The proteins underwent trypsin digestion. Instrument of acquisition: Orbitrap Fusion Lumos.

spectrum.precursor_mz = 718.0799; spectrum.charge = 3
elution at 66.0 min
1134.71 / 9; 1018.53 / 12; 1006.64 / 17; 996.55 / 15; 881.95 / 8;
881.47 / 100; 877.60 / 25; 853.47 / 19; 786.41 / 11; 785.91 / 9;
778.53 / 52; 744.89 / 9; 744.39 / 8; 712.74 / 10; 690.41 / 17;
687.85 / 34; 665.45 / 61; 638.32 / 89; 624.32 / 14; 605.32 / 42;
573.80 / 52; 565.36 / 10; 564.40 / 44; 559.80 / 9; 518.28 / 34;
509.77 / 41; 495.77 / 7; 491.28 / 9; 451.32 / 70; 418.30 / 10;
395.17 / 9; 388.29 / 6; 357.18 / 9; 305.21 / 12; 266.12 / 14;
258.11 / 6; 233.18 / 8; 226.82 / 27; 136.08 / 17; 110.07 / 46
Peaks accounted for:
| m/z | ion |
|---|---|
| 110.07 | H immonium |
| 136.08 | Y immonium |
| 258.11 | QE internal |
| 266.12 | HQ internal |
| 305.21 | tag ion |
| 357.18 | ENL internal |
| 395.17 | HQE internal |
| 451.32 | y1 |
| 491.28 | b2 |
| 509.77 | b6++ |
| 564.40 | y2 |
| 573.80 | b7++ |
| 605.32 | b3 |
| 638.32 | b8++ |
| 665.45 | y3 |
| 687.85 | b9++ |
| 744.39 | b10++ |
| 744.89 | b10++ iso1 |
| 778.53 | y4 |
| 785.91 | b11-H2O++ |
| 786.41 | b11-H2O++ iso1 |
| 853.47 | a5 |
| 877.60 | y5 |
| 881.47 | b5 |
| 1006.64 | y6 |
| 1018.53 | b6 |
| 1134.71 | y7 |
Assignment: (+304.21)-GENLYHQEVLTLK(+304.21)
Estimated probability: 99%
Calculated mass: 2151.2185 Da | Precursor mass error: -0.3 ppm | Bond coverage: 10 of 12 | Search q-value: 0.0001 | Measured neutral mass: 2151.218 Da | Stretches of unproven order: G1-E2, L4-Y5